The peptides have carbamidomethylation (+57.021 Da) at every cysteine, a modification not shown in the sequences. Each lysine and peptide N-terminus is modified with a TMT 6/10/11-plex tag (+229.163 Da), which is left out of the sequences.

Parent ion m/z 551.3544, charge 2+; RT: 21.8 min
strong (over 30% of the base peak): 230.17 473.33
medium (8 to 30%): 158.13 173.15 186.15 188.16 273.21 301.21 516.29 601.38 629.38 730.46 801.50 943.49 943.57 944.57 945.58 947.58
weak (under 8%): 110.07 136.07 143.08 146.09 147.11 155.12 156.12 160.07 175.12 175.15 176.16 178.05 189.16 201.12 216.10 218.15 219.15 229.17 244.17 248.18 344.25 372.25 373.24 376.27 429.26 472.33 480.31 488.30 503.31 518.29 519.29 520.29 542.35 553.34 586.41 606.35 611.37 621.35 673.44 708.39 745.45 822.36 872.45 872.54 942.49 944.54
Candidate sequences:
  AAGSIPK, 0.99
Modifications: only the fixed ones | Molecular formula: C44[13C]8H90N10[15N]2O13 | Theoretical neutral mass: 1100.6959 Da | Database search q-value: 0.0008 | Precursor neutral mass: 1100.694 Da
Peak identities: 216.10 is int. AGS; 230.17 is cleaved tag; 273.21 is a(1); 301.21 is b(1); 344.25 is a(2); 372.25 is b(2); 376.27 is y(1); 429.26 is b(3); 473.33 is y(2); 488.30 is a(4); 516.29 is b(4); 542.35 is precursor-18(2+); 586.41 is y(3); 601.38 is a(5); 611.37 is b(5)-18; 629.38 is b(5); 673.44 is y(4); 730.46 is y(5); 801.50 is y(6)

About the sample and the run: The sample: organism: Haematococcus pluvialis; material: extracellular vesicles from culture medium; treatment: high light (350 µmol/m2/s) and sodium acetate (45 mM) stress; extract: exosome protein extraction kit, tryptic peptides; method: TMT labelling, HPLC fractionation, LC-MS/MS. Enzyme used for proteolysis: trypsin.